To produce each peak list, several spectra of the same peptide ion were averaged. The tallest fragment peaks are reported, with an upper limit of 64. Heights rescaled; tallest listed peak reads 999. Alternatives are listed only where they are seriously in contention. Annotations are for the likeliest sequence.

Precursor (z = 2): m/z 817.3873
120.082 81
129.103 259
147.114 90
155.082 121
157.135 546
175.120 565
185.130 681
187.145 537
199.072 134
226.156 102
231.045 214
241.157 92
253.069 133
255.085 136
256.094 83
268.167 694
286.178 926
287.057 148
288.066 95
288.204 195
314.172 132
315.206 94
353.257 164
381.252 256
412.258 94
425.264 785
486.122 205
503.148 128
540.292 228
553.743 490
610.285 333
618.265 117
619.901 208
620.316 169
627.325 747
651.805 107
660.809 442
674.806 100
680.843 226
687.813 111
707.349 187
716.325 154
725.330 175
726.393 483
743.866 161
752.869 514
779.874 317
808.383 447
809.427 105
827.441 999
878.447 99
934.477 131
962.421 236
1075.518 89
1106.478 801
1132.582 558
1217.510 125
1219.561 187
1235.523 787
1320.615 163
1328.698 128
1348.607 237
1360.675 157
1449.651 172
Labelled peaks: 157.135: a2; 175.120: y1; 185.130: b2; 268.167: b3-H2O; 286.178: b3; 288.204: y2; 381.252: b4-H2O; 425.264: y3; 540.292: y4; 618.265: y8++; 627.325: y5; 674.806: y9++; 716.325: y10-H2O++; 725.330: y10++; 726.393: y6; 808.383: parent-H2O++; 809.427: y7-H2O; 827.441: y7; 1217.510: y8-H2O; 1235.523: y8; 1348.607: y9; 1449.651: y10
Candidate peptides:
- ALTIC[Glutathione]TVSDHIR	near certain, 99%
PTMs: glutathionylation on C5
Elemental formula: C66H112N20O24S2
Explained intensity: 52%

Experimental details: The origin of the sample is Escherichia coli. For these spectra the fragmentation method was HCD.